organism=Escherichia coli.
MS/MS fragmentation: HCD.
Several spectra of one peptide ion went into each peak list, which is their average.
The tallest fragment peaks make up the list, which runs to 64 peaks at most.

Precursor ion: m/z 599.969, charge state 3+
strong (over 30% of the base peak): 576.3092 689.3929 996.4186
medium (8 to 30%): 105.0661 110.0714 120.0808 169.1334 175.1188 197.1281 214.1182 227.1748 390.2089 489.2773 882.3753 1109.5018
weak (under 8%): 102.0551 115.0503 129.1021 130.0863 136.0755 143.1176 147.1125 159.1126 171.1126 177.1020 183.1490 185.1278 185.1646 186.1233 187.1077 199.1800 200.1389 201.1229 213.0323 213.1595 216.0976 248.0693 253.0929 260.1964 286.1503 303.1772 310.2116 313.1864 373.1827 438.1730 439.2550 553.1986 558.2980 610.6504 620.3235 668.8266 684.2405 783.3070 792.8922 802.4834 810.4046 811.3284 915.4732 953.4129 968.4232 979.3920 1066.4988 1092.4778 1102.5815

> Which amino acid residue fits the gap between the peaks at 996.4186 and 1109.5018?
Here the gap is 113.0832, a match for leucine or isoleucine (L/I) with its residue mass of 113.0841.

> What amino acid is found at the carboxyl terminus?
R = arginine.

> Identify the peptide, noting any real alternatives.
[Carbamyl]-AVVMDHDANIISVSQR
Est. probability: 99%

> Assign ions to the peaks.
y1 = 175.1188, y2 = 303.1772, y3 = 390.2089, y4 = 489.2773, y5 = 576.3092, y6 = 689.3929, y7 = 802.4834, y10 = 1102.5815, y11++ = 620.3235, y14++ = 792.8922, b1 = 115.0503, b2 = 214.1182, b3 = 313.1864, b8 = 882.3753, b9 = 996.4186, b10 = 1109.5018, y2-NH3 = 286.1503, y3-NH3 = 373.1827, y5-H2O = 558.2980, y12-H2O++ = 668.8266, b9-NH3 = 979.3920, b10-NH3 = 1092.4778, a2 = 186.1233, a9 = 968.4232, internal SV-CO = 159.1126, internal SV = 187.1077, internal II-CO = 199.1800, internal IS = 201.1229, internal SQ = 216.0976, internal II = 227.1748, internal DH = 253.0929, internal HDAN = 438.1730, Imm-H = 110.0714